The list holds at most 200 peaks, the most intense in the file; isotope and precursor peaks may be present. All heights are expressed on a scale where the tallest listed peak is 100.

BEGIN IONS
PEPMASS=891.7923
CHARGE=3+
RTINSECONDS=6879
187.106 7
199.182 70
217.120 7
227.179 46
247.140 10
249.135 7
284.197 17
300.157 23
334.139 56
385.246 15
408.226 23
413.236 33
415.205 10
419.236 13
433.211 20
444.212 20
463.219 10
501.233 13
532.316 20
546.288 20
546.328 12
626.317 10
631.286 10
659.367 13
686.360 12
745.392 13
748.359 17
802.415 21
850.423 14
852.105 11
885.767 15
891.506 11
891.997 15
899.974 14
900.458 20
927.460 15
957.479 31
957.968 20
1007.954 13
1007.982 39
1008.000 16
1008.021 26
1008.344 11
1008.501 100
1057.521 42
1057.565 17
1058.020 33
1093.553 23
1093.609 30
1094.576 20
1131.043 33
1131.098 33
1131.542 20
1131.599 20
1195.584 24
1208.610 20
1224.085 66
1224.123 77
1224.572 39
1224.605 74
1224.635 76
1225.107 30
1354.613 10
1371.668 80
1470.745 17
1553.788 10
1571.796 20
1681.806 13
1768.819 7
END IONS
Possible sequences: {"LIGEFVTDVQTVYDYKGHSIFNK": "confident"}
Chemical formula: C124H185N29O37; Theoretical neutral mass: 2672.3486 Da; Mass error: +2.4 ppm; Intensity explained: 47%; Cleavages seen: 15 of 22; Source protein: Otoferlin (D915_003628, A0A4E0S279); Residues: 297-319; Taxon: Fasciola hepatica; Observed mass: 2672.355 Da
Fragment ions:
ion	m/z
y3	408.226
y6	745.392
y7	802.415
y10	1208.610
y11	1371.668
y12	1470.745
y13	1571.796
y14^2+	850.423
y15^2+	899.974
y16^2+	957.479
y17^2+	1008.000
y18^2+	1057.521
y19^2+	1131.043
y20^2+	1195.584
y21^2+	1224.085
b2	227.179
b3	284.197
b4	413.236
b6	659.367
y13-H2O	1553.788
y14-H2O	1681.806
b16-H2O^2+	927.460
a2	199.182
a4	385.246
internal IGE	300.157
internal GEF	334.139
internal GEFV	433.211
internal FVTD	463.219
y18^2+ 13C	1058.020
y19^2+ 13C	1131.542

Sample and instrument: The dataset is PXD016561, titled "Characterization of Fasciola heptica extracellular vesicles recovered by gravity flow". The sample analysed here came from Fasciola hepatica. Sample conditions: material: extracellular vesicles from excretory-secretory products; time: adult stage, 5 h culture; extract: gravity flow dialysis isolation. The proteins underwent trypsin digestion.